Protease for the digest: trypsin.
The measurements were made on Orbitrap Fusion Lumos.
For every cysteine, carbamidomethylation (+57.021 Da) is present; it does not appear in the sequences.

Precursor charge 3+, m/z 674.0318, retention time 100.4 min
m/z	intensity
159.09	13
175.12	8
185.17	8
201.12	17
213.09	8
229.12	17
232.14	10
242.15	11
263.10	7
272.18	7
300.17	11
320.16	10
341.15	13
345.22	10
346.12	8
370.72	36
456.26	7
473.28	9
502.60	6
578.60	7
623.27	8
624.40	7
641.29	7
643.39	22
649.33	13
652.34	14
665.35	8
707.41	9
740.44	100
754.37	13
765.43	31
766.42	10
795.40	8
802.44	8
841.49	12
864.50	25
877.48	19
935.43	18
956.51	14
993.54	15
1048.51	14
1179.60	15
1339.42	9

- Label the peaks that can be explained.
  {"y1": 175.12, "y2": 232.14, "y3": 345.22, "y4": 473.28, "y6": 643.39, "y7": 740.44, "y7++": 370.72, "y8": 841.49, "y9": 956.51, "b6": 652.34, "b7": 765.43, "b8": 864.50, "b9": 993.54, "b11": 1179.60, "y4-NH3": 456.26, "int. VE-CO": 201.12, "int. VE": 229.12, "int. IQ": 242.15, "int. AFT": 320.16}

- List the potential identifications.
  KAFTGFIVEADTPGIQIGR [0.99]

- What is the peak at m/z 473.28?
  mz=473.28; ion=y4; description=the last 4 residues (QIGR), charge 1+

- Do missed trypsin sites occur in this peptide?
  The enzyme failed to cut after K1, giving a count of 1.